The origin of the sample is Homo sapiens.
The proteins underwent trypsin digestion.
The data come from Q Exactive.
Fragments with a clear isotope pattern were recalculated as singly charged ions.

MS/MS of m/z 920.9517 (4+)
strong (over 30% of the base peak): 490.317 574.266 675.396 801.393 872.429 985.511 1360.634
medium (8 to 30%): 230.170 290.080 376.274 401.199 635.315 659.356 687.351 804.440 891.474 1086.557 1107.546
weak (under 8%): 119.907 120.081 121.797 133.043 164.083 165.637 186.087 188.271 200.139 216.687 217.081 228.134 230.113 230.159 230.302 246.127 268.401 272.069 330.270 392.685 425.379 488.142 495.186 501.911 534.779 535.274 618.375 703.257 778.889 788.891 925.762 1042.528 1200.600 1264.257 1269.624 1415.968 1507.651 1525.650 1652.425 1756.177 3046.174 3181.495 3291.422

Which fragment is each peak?
376.274 y1
490.317 y2
618.375 y3
675.396 y4
804.440 y5
891.474 y6
1107.546 y8
1525.650 y11
574.266 b3
687.351 b4
801.393 b5
872.429 b6
985.511 b7
1086.557 b8
1200.600 b9
1360.634 b10
1507.651 y11-H2O
659.356 a4
186.087 internal NA
200.139 internal NI-CO
217.081 internal ES
228.134 internal NI
230.113 internal TQ
272.069 internal EC(+57.02)-H2O
290.080 internal EC(+57.02)
133.043 imm(C(cam))
230.170 cleaved tag

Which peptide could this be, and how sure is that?
(+229.16)-DDNINALTNC(+57.02)ITQLNLLEC(+57.02)ESESEGQNK(+229.16)
Posterior probability: 99%

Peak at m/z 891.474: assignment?
The peak at m/z 891.474 comes from y6, that is, the last 6 residues (SEGQNK), charge 1+.